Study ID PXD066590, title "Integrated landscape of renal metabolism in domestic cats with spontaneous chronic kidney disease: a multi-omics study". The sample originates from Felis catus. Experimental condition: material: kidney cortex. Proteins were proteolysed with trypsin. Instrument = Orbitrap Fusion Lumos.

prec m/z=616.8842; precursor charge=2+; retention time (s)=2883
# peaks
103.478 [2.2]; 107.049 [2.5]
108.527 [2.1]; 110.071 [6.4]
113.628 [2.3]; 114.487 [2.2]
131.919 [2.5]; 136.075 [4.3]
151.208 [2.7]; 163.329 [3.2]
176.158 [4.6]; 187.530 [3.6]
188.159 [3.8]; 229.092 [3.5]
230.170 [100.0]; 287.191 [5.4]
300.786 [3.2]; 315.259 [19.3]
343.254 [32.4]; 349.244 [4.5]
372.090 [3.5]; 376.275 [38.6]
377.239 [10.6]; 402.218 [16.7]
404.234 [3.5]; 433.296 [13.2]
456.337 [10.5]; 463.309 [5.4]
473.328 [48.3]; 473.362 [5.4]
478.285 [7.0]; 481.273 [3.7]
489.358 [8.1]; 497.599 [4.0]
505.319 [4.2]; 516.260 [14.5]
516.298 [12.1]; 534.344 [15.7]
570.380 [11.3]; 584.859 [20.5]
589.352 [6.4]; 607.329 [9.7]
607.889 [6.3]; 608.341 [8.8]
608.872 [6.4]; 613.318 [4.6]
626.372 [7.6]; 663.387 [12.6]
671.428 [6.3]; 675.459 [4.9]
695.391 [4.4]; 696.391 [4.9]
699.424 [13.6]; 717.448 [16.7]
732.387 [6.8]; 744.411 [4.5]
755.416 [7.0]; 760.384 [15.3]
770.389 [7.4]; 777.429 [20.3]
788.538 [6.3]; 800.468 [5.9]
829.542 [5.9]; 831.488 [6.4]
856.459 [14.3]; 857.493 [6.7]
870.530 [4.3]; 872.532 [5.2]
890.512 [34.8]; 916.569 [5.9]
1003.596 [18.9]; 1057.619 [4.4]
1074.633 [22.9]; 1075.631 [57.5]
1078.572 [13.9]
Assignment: [+229.1629]-ILNETGK[+229.1629]
Certainty: high, 99%
Mods: a TMT 6/10/11-plex tag on the N-terminus and a TMT 6/10/11-plex tag on K7
Calculated monoisotopic mass: 1231.7542 Da
Intensity explained: 40%
Protein: Queuosine 5'-phosphate N-glycosylase/hydrolase (C9orf64, A0ABI7WK26)
Position in protein: 151-157
Neutral mass: 1231.754 Da
What each peak is:
- 230.17: whole tag
- 315.26: a(1)+
- 343.25: b(1)+
- 376.28: y(1)+
- 433.30: y(2)+
- 456.34: b(2)+
- 534.34: y(3)+
- 570.38: b(3)+
- 663.39: y(4)+
- 671.43: a(4)+
- 699.42: b(4)+
- 777.43: y(5)+
- 800.47: b(5)+
- 857.49: b(6)+
- 890.51: y(6)+